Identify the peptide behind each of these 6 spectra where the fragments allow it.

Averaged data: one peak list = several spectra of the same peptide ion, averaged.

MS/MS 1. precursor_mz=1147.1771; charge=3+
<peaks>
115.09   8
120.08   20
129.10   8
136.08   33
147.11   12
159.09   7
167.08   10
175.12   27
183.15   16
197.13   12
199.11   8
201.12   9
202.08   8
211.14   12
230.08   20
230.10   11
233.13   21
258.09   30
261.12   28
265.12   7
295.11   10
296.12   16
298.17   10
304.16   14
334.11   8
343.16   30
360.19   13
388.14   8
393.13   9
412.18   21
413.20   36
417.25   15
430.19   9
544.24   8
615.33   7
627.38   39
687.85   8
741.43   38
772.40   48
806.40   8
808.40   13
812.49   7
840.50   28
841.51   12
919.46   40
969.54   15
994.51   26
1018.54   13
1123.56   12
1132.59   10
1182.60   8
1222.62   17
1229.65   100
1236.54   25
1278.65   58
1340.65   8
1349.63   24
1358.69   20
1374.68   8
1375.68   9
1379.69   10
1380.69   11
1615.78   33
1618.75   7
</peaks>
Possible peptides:
  NDLSYAGN[+0.9840]FLN[+0.9840]MM[+15.9949]FSTPC[+57.0215]EPYEVNPILER (50%)
  NDLSYAGN[+0.9840]FLN[+0.9840]M[+15.9949]MFSTPC[+57.0215]EPYEVNPILER (45%)
Same sequence; the site is what is uncertain.
Annotation under the best match: imm F 120.08; imm Y 136.08; y1 175.12; internal PI-CO 183.15; internal TP 199.11; internal LS 201.12; a2 202.08; internal PI 211.14; b2 230.08; internal PC[+57.0215]-CO 230.10; internal PY-CO 233.13; internal PC[+57.0215] 258.09; internal PY 261.12; internal M[+15.9949]F 295.11; y2 304.16; b3 343.16; b4-H2O 412.18; y3 417.25; b4 430.19; y10++ 615.33; y5 627.38; y6 741.43; y13++ 808.40; y7 840.50; y7 iso1 841.51; y8 969.54; y9 1132.59; y10 1229.65; y11 1358.69; y13 1615.78

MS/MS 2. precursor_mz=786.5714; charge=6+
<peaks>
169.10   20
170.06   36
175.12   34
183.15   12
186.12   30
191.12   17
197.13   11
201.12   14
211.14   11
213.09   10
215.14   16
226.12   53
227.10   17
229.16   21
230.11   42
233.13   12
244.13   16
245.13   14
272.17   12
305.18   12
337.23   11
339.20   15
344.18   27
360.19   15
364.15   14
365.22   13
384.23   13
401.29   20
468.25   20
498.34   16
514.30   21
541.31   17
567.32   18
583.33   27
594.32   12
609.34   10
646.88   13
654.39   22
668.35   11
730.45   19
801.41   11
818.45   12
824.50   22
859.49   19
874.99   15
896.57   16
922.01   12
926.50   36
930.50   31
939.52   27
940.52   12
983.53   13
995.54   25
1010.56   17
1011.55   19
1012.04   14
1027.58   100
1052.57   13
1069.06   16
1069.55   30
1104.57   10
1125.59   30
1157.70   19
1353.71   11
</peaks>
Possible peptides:
  NVPYSTDSTVPSASASELIDHALQMNKFEVEKDTIGDIIILPR (60%)
Annotation: y1 175.12; a2 186.12; y2 272.17; y4 498.34; y8 896.57

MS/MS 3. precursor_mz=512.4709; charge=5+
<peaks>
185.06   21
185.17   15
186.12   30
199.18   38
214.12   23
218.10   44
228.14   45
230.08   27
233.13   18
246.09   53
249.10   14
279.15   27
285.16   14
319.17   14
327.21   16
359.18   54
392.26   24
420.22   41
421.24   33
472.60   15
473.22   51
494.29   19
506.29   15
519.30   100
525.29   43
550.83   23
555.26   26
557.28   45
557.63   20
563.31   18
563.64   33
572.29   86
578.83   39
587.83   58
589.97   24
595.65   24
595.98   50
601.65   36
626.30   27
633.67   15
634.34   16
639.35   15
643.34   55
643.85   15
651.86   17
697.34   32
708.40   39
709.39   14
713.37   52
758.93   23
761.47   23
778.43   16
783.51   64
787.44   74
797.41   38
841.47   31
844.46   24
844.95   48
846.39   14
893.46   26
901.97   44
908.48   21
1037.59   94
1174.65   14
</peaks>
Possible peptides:
  NMINVALNN[+0.9840]GTLQHPVKGVHTGSR (85%)
  NMINVALN[+0.9840]NGTLQHPVKGVHTGSR (10%)
Same sequence; the site is what is uncertain.
PTMs: deamidation on N9 | Chemical formula: C108H180N36O34S
Annotation under the best match: internal KG 186.12; internal NV 214.12; a2 218.10; internal IN 228.14; internal NN[+0.9840] 230.08; b2 246.09; y5++ 279.15; internal NVA 285.16; y3 319.17; internal INV 327.21; b3 359.18; y4 420.22; y8++ 421.24; y13+++ 472.60; b4 473.22; y14+++ 506.29; y10++ 519.30; y15+++ 525.29; b5-NH3 555.26; y5 557.28; y16+++ 563.64; b5 572.29; y11-H2O++ 578.83; y11++ 587.83; y17+++ 601.65; b6-NH3 626.30; y18+++ 639.35; y12++ 651.86; y13++ 708.40; y7 713.37; y14++ 758.93; y15-H2O++ 778.43; y15++ 787.44; y8 841.47; y16++ 844.95; y17-NH3++ 893.46; y17++ 901.97; y10 1037.59; y11 1174.65

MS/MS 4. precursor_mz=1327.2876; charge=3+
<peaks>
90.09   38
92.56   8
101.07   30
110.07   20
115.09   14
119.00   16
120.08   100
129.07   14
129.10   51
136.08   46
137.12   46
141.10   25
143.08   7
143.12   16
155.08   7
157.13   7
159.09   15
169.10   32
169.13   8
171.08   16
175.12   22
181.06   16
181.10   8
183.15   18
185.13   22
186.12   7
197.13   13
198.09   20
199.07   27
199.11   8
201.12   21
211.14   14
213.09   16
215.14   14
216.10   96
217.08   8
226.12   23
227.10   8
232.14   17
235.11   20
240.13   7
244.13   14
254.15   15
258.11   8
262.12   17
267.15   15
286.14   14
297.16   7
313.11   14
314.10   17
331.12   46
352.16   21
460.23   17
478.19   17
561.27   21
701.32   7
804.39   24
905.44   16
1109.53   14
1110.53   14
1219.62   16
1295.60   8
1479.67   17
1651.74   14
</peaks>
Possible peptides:
  NTDFFGLVDGLNFAVQYQGKNGN[+0.9840]PSGEGFTSGVTNNGR (45%)
  NTDFFGLVDGLNFAVQYQGKN[+0.9840]GNPSGEGFTSGVTNNGR (35%)
  NTDFFGLVDGLN[+0.9840]FAVQYQGKNGNPSGEGFTSGVTNNGR (5%)
Same sequence; the site is what is uncertain.
Annotation under the best match: imm Q 101.07; imm F 120.08; imm Y 136.08; y1 175.12; internal GK 186.12; b2-H2O 198.09; b2-NH3 199.07; internal VT 201.12; internal N[+0.9840]P 213.09; b2 216.10; internal TD 217.08; internal SGV-H2O 226.12; y2 232.14; internal SGV 244.13; internal NF 262.12; internal DGL 286.14; b3-H2O 313.11; b3-NH3 314.10; b3 331.12; internal FFG 352.16; y4 460.23; b4 478.19; y5 561.27; y8 804.39; y9 905.44; y11 1109.53; y11 iso1 1110.53; y13 1295.60; y15 1479.67; y17 1651.74

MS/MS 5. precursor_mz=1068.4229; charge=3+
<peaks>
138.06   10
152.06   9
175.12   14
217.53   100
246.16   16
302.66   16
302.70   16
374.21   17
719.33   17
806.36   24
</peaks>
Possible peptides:
  NASNDGSEGMLGAGTGMDAN[+0.9840]GGNGNM[+15.9949]SSEEQAR (15%)
  NASNDGSEGMLGAGTGMDANGGN[+0.9840]GNM[+15.9949]SSEEQAR (15%)
  N[+0.9840]ASNDGSEGMLGAGTGMDANGGNGNM[+15.9949]SSEEQAR (5%)
  NASN[+0.9840]DGSEGM[+15.9949]LGAGTGMDANGGNGNMSSEEQAR (5%)
Same sequence; the site is what is uncertain.
Annotation under the best match: y1 175.12; y2 246.16; y3 374.21; y6 719.33; y7 806.36

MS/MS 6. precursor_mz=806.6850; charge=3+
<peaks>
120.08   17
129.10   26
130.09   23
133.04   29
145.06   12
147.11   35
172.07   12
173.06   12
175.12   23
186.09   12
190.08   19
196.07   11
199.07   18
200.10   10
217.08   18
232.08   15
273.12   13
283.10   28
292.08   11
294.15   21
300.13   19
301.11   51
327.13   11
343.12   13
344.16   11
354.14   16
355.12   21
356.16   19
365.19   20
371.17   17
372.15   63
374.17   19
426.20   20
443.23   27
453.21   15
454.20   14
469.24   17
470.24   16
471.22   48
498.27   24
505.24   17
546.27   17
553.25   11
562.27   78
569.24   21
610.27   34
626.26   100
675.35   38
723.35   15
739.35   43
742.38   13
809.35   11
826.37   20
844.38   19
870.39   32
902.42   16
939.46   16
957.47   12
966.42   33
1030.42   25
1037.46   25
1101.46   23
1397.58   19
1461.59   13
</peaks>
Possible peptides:
  N[+0.9840]GQAVGTNTIGSSEAC[+57.0215]MLGGM[+15.9949]AM[+15.9949]K (85%)
  N[+0.9840]GQAVGTNTIGSSEAC[+57.0215]M[+15.9949]LGGMAM[+15.9949]K (15%)
Same sequence; the site is what is uncertain.
PTMs: deamidation on N1, carbamidomethylation on C16, oxidation on M21 and oxidation on M23 | Chemical formula: C94H160N28O38S4
Annotation under the best match: y1-H2O 129.10; y1-NH3 130.09; imm C(cam) 133.04; a2 145.06; y1 147.11; b2 173.06; internal GQ 186.09; internal SE-H2O 199.07; internal QA 200.10; internal SE 217.08; internal AC[+57.0215] 232.08; a3 273.12; b3-H2O 283.10; internal C[+57.0215]M 292.08; y2 294.15; b3 301.11; a4 344.16; b4-H2O 354.14; b4-NH3 355.12; y3 365.19; b4 372.15; internal GTNT 374.17; a5 443.23; b5-H2O 453.21; b5-NH3 454.20; b5 471.22; y5-CH4SO 505.24; y6-CH4SO 562.27; y5 569.24; y6 626.26; y7-CH4SO 675.35; y7 739.35; b9-H2O 826.37; b9 844.38; y8 870.39; b10-H2O 939.46; b10 957.47; y9-CH4SO 966.42; y9 1030.42; y10-CH4SO 1037.46; y10 1101.46; y14-CH4SO 1397.58; y14 1461.59

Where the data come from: Biological source: Escherichia coli. The fragments were produced by HCD.